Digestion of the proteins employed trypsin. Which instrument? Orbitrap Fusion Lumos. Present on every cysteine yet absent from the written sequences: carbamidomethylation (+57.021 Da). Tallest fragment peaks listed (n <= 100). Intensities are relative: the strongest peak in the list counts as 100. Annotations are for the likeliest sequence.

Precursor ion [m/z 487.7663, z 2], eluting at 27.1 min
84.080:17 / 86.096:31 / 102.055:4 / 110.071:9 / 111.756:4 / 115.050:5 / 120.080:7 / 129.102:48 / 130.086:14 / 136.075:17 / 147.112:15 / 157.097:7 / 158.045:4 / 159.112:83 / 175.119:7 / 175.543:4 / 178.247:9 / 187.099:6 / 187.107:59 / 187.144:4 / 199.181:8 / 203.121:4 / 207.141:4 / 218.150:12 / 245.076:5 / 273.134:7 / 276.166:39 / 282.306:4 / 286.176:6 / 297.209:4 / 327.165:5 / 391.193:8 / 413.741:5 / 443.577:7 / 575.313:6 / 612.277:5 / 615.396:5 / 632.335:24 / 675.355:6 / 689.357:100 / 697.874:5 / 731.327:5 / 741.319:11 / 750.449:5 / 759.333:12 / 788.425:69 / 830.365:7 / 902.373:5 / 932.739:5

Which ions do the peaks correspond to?
86.096 (imm. L/I), 115.050 (int. GG), 129.102 (int. VG-CO), 157.097 (int. VG), 159.112 (a2+), 175.119 (y1+), 187.107 (b2+), 276.166 (y2+), 286.176 (b3+), 391.193 (y3+), 575.313 (y5+), 632.335 (y6+), 689.357 (y7+), 788.425 (y8+)

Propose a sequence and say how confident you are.
SVVGGAIDTR
Estimated probability: 99%